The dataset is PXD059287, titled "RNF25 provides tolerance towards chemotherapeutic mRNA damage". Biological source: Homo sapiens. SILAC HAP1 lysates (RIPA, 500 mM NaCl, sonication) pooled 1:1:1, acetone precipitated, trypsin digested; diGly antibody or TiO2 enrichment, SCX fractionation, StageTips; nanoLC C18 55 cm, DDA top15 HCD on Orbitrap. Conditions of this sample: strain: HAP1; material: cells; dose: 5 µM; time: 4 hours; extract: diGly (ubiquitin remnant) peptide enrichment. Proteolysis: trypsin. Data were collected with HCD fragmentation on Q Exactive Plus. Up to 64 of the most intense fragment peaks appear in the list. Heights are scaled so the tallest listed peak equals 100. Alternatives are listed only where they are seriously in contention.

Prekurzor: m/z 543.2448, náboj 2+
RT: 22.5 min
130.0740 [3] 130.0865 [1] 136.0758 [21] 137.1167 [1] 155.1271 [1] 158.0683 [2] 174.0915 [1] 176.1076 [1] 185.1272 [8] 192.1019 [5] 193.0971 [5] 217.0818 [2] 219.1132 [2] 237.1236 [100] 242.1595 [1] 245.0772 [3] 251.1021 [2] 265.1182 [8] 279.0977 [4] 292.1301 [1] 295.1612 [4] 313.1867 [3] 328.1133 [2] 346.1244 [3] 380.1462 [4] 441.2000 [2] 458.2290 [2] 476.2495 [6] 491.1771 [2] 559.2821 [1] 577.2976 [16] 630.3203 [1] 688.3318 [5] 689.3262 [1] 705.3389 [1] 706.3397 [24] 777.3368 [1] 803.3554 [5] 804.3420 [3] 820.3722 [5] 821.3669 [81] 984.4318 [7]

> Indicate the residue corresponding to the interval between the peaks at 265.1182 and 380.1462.
Spacing 115.0280 -> aspartate (D), residue mass 115.0269.

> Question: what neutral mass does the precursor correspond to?
1084.475 Da, where the mass equals 2 times (m/z − 1.00728).

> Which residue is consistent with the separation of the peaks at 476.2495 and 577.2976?
The difference is 101.0481, which corresponds to threonine (T), residue mass 101.0477.

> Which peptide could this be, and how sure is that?
TYDETYQR[Label:13C(6)15N(4)]
Assignment confidence: 0.99

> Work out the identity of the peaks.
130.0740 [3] [unassigned] 130.0865 [1] [unassigned] 136.0758 [21] [imm. Y] 137.1167 [1] [unassigned] 155.1271 [1] [unassigned] 158.0683 [2] [unassigned] 174.0915 [1] [unassigned] 176.1076 [1] [unassigned] 185.1272 [8] [y1] 192.1019 [5] [unassigned] 193.0971 [5] [unassigned] 217.0818 [2] [internal-DE-CO] 219.1132 [2] [unassigned] 237.1236 [100] [a2] 242.1595 [1] [unassigned] 245.0772 [3] [internal-DE] 251.1021 [2] [internal-YD-CO] 265.1182 [8] [b2] 279.0977 [4] [internal-YD] 292.1301 [1] [internal-YQ] 295.1612 [4] [unassigned] 313.1867 [3] [y2] 328.1133 [2] [internal-DET-H2O] 346.1244 [3] [internal-DET] 380.1462 [4] [b3] 441.2000 [2] [unassigned] 458.2290 [2] [unassigned] 476.2495 [6] [y3] 491.1771 [2] [b4-H2O] 559.2821 [1] [y4-H2O] 577.2976 [16] [y4] 630.3203 [1] [unassigned] 688.3318 [5] [y5-H2O] 689.3262 [1] [unassigned] 705.3389 [1] [unassigned] 706.3397 [24] [y5] 777.3368 [1] [unassigned] 803.3554 [5] [y6-H2O] 804.3420 [3] [y6-NH3] 820.3722 [5] [unassigned] 821.3669 [81] [y6] 984.4318 [7] [y7]

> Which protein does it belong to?
Protein phosphatase 1 regulatory subunit 12A (PPP1R12A, O14974), residues 761 to 768.